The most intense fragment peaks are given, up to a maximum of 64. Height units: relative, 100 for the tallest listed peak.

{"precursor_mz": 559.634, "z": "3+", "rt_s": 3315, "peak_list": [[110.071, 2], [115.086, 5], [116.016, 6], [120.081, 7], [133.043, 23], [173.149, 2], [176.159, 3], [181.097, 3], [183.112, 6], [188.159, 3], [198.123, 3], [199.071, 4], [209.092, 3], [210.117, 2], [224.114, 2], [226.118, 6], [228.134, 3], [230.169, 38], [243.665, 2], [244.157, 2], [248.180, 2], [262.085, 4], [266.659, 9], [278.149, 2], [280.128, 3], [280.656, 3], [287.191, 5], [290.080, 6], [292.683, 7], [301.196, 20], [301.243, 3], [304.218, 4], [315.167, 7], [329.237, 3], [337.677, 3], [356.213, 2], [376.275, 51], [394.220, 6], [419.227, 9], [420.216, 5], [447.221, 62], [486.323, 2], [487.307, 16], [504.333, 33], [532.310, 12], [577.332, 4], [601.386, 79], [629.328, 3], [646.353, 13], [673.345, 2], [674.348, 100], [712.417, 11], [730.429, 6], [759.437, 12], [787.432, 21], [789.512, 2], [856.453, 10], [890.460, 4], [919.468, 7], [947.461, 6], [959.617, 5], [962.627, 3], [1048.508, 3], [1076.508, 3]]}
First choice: [TMT6plex]-GC[Carbamidomethyl]LNLC[Carbamidomethyl]EPQK[TMT6plex] [99%]
Mods: a TMT 6/10/11-plex tag on the N-terminus, carbamidomethylation on C2, carbamidomethylation on C6 and a TMT 6/10/11-plex tag on K10; Elemental formula: C65[13C]8H123N17[15N]2O21S2; Theoretical neutral mass: 1675.8791 Da; Cleavages seen: 8 of 9; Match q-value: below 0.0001; Residues the ladder does not order: L3-N4
Interpreted peaks: imm(C(cam)) at 133.04 | int PQ-CO at 198.12 | int PQ at 226.12 | int LN at 228.13 | whole tag at 230.17 | y2-NH3^2+ at 244.16 | int C[Carbamidomethyl]E-CO at 262.09 | b1 at 287.19 | int C[Carbamidomethyl]E at 290.08 | y3-NH3^2+ at 292.68 | y3^2+ at 301.20 | y1 at 376.28 | a2 at 419.23 | b2 at 447.22 | y2-H2O at 486.32 | y2-NH3 at 487.31 | y2 at 504.33 | a3 at 532.31 | y3 at 601.39 | a4 at 646.35 | b4 at 674.35 | y4-H2O at 712.42 | y4 at 730.43 | a5 at 759.44 | b5 at 787.43 | y5 at 890.46 | a6 at 919.47 | b6 at 947.46 | a7 at 1048.51 | b7 at 1076.51

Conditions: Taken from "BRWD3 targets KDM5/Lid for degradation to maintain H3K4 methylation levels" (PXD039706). Sample species: Drosophila melanogaster. Recorded for this sample: material: embryos; time: 18-24 h after egg laying; extract: anti-HA immunoprecipitation; mixed conditions: BRWD3-HA IP and Oregon-R control IP, 3 replicates each. Cleavage enzyme: trypsin. Instrument used: Orbitrap Fusion. Fragmentation used: HCD.